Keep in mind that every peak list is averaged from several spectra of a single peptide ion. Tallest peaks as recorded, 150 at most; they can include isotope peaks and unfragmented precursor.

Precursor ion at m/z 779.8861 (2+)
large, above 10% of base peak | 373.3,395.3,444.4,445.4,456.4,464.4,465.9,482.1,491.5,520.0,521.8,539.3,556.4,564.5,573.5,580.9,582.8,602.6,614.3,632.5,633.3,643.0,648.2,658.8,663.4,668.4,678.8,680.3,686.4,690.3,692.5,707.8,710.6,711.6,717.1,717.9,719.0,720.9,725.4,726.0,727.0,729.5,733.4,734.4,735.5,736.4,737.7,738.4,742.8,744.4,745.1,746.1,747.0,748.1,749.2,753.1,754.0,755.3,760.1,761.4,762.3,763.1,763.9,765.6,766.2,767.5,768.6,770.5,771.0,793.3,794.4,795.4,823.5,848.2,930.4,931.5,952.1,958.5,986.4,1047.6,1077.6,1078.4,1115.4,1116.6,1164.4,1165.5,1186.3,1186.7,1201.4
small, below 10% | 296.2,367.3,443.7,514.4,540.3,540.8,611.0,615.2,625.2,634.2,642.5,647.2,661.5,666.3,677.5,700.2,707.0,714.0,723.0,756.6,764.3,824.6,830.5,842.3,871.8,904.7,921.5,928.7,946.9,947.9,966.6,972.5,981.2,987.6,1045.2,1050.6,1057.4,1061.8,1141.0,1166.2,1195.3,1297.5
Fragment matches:
| m/z | ion |
|---|---|
| 930.4 | y8 |
| 766.2 | b7 |
| 1115.4 | b10 |
| 771.0 | precursor-H2O++ |
| 1164.4 | y10 |
| 444.4 | y4 |
| 793.3 | y7 |
| 582.8 | y10++ |
| 1077.6 | y9 |
| 931.5 | y8 iso1 |
| 736.4 | y6 |
| 1165.5 | y10 iso1 |
| 986.4 | b9 |
| 1116.6 | b10 iso1 |
| 373.3 | y3 |
| 749.2 | b7-NH3 |
| 794.4 | y7 iso1 |
| 445.4 | y4 iso1 |
| 1078.4 | y9 iso1 |
| 465.9 | y8++ |
| 539.3 | y9++ |
| 482.1 | b5 |
| 395.3 | b4 |
| 296.2 | b3 |
| 987.6 | b9 iso1 |
| 367.3 | a4 |
Rank 1: Q(-17.03)IAVSFHGYEAPTR (firm)
Formula: C71H103N19O21
Monoisotopic mass: 1557.7576 Da
Matched intensity: 36%
Bonds covered: 9 of 13
Protein match: Oxysterol-binding protein homolog C2F12.05c (SPBC2F12.05c, O14340)
Order not shown by the fragments: Q1-A3, P12-R14

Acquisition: This sample is of Schizosaccharomyces pombe origin. Tandem mass spectra were obtained by CID. Low-resolution MS/MS; allow 0.5 m/z on fragment masses.